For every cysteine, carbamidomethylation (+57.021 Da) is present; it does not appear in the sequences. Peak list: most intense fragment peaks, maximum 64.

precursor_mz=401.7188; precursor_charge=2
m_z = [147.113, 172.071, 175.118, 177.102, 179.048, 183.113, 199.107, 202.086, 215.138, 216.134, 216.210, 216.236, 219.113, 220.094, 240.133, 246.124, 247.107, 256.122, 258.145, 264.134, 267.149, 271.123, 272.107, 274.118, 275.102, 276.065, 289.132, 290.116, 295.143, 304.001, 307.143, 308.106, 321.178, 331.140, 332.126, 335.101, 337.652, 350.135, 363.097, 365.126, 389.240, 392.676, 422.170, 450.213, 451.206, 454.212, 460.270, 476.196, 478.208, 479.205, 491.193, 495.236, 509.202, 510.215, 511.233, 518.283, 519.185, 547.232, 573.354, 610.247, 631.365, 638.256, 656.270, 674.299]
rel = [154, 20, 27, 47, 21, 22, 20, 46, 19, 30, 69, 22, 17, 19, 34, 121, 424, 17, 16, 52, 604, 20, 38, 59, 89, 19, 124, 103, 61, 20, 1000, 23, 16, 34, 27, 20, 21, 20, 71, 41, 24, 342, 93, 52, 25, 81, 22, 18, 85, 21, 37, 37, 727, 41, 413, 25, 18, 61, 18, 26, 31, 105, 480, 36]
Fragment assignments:
y1 147.113
y3 389.240
y4 518.283
y5 631.365
b2 172.071
y2-H2O 258.145
b3-H2O 267.149
Sequence: GNLELEK
Estimated confidence: very likely
Modifications: none; Formula: C34H59N9O13; Error: -0.2 ppm; Share of listed intensity explained: 14%; Species: Bos taurus; Precursor neutral mass: 801.423 Da; Stretches of unproven order: G1-N2, L5-E6

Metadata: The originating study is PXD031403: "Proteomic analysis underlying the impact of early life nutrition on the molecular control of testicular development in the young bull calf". Species sampled: Bos taurus. Sample conditions: material: testes parenchyma. Digestion enzyme: trypsin. The fragmentation method was HCD, and the measurements were made on Q Exactive.